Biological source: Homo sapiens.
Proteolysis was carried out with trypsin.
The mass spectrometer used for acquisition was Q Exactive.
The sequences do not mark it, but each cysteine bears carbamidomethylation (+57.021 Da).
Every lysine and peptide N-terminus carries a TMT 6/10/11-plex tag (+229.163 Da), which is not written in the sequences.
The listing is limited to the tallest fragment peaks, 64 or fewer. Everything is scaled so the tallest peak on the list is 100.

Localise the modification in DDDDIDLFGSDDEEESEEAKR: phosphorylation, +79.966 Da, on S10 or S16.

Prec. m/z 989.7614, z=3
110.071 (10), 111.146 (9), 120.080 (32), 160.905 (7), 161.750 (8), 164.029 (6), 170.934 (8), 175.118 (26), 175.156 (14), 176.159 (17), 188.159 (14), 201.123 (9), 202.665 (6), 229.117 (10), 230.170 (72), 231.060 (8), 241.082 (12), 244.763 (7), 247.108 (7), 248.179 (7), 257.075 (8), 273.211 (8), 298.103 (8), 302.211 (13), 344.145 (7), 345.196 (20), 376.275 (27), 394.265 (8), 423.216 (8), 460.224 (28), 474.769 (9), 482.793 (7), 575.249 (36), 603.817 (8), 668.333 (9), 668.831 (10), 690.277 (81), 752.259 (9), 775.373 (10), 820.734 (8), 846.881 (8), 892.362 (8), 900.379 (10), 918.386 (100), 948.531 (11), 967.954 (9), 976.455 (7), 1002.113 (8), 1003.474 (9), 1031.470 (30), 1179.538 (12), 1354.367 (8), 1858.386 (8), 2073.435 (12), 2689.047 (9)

The ions y6++ at 474.769, y9++ at 668.333 and y6 at 948.531 fit S10 and not S16. The location is S10: DDDDIDLFGS[Phospho]DDEEESEEAKR.

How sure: firm
Fragment annotation: immonium F = 120.080, y1 = 175.118, internal DI-CO = 201.123, internal DI = 229.117, whole tag = 230.170, internal DD = 231.060, y3++ = 302.211, internal DDI = 344.145, b1 = 345.196, b2 = 460.224, y6++ = 474.769, b3 = 575.249, y8++ = 603.817, y9++ = 668.333, y9++ isotope = 668.831, b4 = 690.277, b6-H2O = 900.379, b6 = 918.386, y6 = 948.531, y15-H3PO4++ = 976.455, a7 = 1003.474, b7 = 1031.470